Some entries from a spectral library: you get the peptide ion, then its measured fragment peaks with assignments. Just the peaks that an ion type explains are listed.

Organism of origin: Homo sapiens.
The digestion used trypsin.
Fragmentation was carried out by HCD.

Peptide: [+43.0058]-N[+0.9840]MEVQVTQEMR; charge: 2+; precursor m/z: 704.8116
- (175.119,0.07) y1
- (290.080,0.37) b2
- (306.160,0.06) y2
- (401.112,0.12) b3-H2O
- (419.123,0.58) b3
- (435.198,0.08) y3
- (500.185,0.17) b4-H2O
- (518.191,0.45) b4
- (563.259,0.09) y4
- (664.305,0.63) y5
- (695.812,0.11) prec-H2O^2
- (696.306,0.26) prec-NH3^2
- (745.317,0.26) b6
- (763.380,0.33) y6
- (891.433,1.00) y7
- (990.505,0.32) y8
ID confidence: 99%

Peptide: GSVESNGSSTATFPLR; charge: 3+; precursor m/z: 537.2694
- (117.066,0.06) a2
- (120.082,0.23) immonium F
- (145.061,0.08) b2
- (145.098,0.55) int(TA-CO)
- (173.093,1.00) int(TA)
- (175.120,0.29) y1
- (193.132,0.06) y3^2
- (201.124,0.32) int(VE-CO)
- (202.083,0.07) int(SN)
- (221.130,0.14) int(TF-CO)
- (226.120,0.38) b3-H2O
- (229.119,0.17) int(VE)
- (244.130,0.10) b3
- (249.124,0.06) int(TF)
- (259.104,0.07) int(SNG)
- (288.204,0.72) y2
- (345.180,0.03) a4
- (368.232,0.15) y3-NH3
- (373.172,0.06) b4
- (385.257,1.00) y3
- (403.232,0.10) y7^2
- (437.742,0.03) y8-H2O^2
- (532.328,0.54) y4
- (633.375,0.96) y5
- (686.408,0.16) y6-H2O
- (701.275,0.03) b8-NH3
- (704.413,0.43) y6
- (787.447,0.10) y7-H2O
- (805.462,0.18) y7
- (874.480,0.15) y8-H2O
- (892.491,0.20) y8
- (1018.535,0.09) y10-H2O
- (1036.546,0.07) y10
ID confidence: 99%